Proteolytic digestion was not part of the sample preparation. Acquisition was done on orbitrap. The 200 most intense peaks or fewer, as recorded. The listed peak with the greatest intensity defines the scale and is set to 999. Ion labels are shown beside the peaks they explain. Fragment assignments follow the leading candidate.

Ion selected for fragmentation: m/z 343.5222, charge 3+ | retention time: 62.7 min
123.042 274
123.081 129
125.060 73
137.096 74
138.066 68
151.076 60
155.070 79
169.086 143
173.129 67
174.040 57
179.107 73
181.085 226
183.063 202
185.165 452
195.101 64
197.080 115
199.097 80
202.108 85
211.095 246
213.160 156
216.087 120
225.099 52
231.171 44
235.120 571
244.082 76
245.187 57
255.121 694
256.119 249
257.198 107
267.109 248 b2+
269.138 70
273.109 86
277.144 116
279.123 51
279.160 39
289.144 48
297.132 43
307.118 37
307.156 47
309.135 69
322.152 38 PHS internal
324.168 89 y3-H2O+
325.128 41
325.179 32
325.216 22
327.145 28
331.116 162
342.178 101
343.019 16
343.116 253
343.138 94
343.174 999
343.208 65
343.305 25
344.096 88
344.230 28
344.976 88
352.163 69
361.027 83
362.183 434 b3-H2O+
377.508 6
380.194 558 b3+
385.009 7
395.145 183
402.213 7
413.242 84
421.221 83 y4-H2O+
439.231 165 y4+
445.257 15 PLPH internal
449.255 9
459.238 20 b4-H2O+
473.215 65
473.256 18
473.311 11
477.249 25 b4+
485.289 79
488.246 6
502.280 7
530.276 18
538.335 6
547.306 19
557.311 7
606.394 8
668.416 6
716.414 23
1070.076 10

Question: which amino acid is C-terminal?
Valine, symbol V.

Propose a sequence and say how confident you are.
HELPLPHSV, very high

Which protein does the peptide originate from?
Endothelial PAS domain-containing protein 1 (EPAS1, Q99814), residues 39 to 47.

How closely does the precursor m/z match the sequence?
The calculated m/z comes out at 343.5223, for an error of -0.3 ppm.